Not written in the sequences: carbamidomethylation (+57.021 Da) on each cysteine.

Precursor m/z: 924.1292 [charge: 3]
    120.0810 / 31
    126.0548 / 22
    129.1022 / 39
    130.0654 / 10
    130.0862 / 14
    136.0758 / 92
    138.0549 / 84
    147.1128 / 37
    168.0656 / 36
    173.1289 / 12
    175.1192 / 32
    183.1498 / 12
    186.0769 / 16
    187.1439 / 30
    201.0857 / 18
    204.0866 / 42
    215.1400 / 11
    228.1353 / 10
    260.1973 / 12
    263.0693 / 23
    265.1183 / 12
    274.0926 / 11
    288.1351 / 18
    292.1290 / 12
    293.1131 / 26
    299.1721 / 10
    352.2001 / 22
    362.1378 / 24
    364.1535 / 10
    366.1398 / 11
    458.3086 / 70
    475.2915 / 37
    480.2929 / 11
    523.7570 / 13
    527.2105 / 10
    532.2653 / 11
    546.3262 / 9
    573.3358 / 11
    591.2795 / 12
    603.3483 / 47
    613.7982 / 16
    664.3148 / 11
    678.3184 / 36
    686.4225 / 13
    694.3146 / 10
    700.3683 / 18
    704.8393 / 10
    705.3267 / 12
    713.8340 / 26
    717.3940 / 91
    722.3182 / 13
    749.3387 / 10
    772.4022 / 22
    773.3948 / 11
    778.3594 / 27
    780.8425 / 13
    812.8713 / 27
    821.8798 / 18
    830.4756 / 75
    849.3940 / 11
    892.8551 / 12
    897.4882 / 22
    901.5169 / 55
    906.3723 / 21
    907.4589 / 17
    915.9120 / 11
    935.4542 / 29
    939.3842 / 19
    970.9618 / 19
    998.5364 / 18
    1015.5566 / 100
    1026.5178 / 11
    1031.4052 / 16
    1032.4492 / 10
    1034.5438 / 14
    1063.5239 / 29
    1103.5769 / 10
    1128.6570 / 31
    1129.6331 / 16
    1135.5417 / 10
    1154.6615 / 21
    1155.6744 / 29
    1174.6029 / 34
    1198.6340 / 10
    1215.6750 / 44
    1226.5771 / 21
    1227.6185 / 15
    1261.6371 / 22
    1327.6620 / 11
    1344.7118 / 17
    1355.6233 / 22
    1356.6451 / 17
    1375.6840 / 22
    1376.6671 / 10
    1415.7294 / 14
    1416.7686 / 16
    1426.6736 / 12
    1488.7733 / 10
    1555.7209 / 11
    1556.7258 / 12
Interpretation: TLHKYEYQYEAESLNAINGASQLK - 99%
Calculated mass: 2769.3610 Da
Explained intensity: 58%
Cleavages seen: 20 of 23
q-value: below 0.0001
Source protein: Vitellogenin domain-containing protein (apobb.1, A0A8C4GX89)
Residues: 36-59
Neutral mass: 2769.366 Da
Order not shown by the fragments: T1-L2, Y5-E6, S21-Q22
Annotated peaks:
129.1022 → y(1)-H2O
130.0862 → y(1)-NH3
136.0758 → Imm-Y
147.1128 → y(1)
187.1439 → a(2)
201.0857 → internal-EA
215.1400 → b(2)
228.1353 → internal-LN
260.1973 → y(2)
265.1183 → internal-YE-CO
292.1290 → internal-YQ
293.1131 → internal-YE
299.1721 → internal-LNA
352.2001 → b(3)
364.1535 → internal-YEA
475.2915 → y(4)
480.2929 → b(4)
523.7570 → b(8)-NH3++
532.2653 → b(8)++
546.3262 → y(5)
603.3483 → y(6)
613.7982 → b(9)++
678.3184 → b(10)++
700.3683 → y(7)-NH3
704.8393 → b(11)-H2O++
705.3267 → b(11)-NH3++
713.8340 → b(11)++
717.3940 → y(7)
772.4022 → b(6)
778.3594 → b(12)++
812.8713 → b(13)-H2O++
821.8798 → b(13)++
830.4756 → y(8)
901.5169 → y(9)
935.4542 → b(7)
970.9618 → b(16)++
998.5364 → y(10)-NH3
1015.5566 → y(10)
1063.5239 → b(8)
1128.6570 → y(11)
1198.6340 → y(12)-NH3
1215.6750 → y(12)
1226.5771 → b(9)
1327.6620 → y(13)-NH3
1344.7118 → y(13)
1355.6233 → b(10)
1415.7294 → y(14)
1426.6736 → b(11)
1555.7209 → b(12)
1556.7258 → b(12) M+1

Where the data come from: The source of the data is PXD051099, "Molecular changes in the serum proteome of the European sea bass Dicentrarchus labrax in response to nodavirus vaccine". Source species: Dicentrarchus labrax. Enzyme used for proteolysis: trypsin. The measurements were made on Orbitrap Exploris 480.